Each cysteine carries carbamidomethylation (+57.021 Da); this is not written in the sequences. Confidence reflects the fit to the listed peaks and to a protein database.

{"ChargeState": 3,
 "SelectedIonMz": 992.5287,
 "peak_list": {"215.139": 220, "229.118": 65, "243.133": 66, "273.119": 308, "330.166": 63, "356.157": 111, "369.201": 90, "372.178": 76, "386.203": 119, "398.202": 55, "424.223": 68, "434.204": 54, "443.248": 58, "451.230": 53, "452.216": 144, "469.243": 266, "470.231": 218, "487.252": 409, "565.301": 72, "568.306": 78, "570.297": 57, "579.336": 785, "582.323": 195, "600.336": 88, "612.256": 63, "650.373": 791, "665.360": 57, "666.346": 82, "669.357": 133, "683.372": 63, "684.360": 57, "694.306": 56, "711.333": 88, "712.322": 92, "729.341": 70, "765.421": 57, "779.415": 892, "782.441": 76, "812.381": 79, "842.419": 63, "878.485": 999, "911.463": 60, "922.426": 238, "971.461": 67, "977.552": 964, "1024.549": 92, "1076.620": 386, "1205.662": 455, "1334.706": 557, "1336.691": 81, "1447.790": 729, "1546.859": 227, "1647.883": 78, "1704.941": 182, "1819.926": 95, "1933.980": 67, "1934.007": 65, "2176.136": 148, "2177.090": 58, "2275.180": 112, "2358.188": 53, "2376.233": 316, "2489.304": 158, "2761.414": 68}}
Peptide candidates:
1. TISNALTVELNDGTVLEEVVVEAPLGHR | 0.99
Calculated mass: 2974.5611 Da | Precursor error: +1.1 ppm | Intensity explained: 80% | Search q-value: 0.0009 | Species: Verticillium dahliae
Fragment ions: y3 at 369.201, y5 at 579.336, y6 at 650.373, y7 at 779.415, y8 at 878.485, y9 at 977.552, y10 at 1076.620, y11 at 1205.662, y12 at 1334.706, y13 at 1447.790, y14 at 1546.859, y16 at 1704.941, y18 at 1934.007, y20 at 2176.136, y21 at 2275.180, y22 at 2376.233, y23 at 2489.304, y26 at 2761.414, b2 at 215.139, b5 at 487.252, b6 at 600.336, y14-17(2+) at 765.421, b4-18 at 398.202, b5-18 at 469.243, b6-18 at 582.323, b7-18 at 683.372, b7-17 at 684.360, b8-18 at 782.441, internal VE at 229.118, internal EL at 243.133, internal SNA at 273.119, internal TVE at 330.166, internal LEE at 372.178, internal ISNA at 386.203, internal LTVE at 443.248

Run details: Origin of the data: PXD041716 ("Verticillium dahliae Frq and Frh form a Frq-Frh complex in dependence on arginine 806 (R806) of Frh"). Source species: Verticillium dahliae JR2. Cleavage enzyme: trypsin. The mass spectrometer used for acquisition was Q Exactive HF. These are deconvoluted peaks, so an ion of higher charge, the precursor included, can appear at its 1+ m/z.